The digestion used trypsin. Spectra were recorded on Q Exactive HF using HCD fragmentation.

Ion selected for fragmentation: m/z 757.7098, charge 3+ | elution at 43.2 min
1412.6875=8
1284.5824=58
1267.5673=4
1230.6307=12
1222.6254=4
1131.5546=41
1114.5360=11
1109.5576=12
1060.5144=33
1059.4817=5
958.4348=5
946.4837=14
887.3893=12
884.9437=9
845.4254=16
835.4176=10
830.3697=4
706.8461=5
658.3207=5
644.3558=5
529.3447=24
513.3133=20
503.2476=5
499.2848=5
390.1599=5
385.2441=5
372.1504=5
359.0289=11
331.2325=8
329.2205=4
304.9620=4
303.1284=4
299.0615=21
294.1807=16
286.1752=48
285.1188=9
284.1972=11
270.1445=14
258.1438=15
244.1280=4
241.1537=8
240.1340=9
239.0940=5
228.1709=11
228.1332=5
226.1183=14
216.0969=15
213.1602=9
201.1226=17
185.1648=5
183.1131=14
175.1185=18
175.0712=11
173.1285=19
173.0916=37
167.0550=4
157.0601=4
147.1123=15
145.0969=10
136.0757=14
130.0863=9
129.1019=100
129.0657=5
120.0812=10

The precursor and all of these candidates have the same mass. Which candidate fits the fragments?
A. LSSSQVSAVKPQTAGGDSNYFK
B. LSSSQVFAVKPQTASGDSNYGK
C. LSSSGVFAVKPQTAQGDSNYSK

A, LSSSQVSAVKPQTAGGDSNYFK. Matching the b and y ions to the spectrum gives 14 for A, 5 for B and 2 for C.

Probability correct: 0.99
Identified fragments:
* 147.11 = y1
* 294.18 = y2
* 658.32 = y5
* 830.37 = y7
* 887.39 = y8
* 958.43 = y9
* 1059.48 = y10
* 1284.58 = y12
* 1412.69 = y13
* 706.85 = y13(2+)
* 835.42 = y16(2+)
* 884.94 = y17(2+)
* 201.12 = b2
* 503.25 = b5
* 129.10 = y1-H2O
* 130.09 = y1-NH3
* 1267.57 = y12-NH3
* 183.11 = b2-H2O
* 270.14 = b3-H2O
* 173.13 = a2
* 240.13 = internal VSA-H2O
* 258.14 = internal VSA
* 285.12 = internal SSQ-H2O
* 303.13 = internal SSQ
* 390.16 = internal SSSQ
* 120.08 = imm(F)
* 136.08 = imm(Y)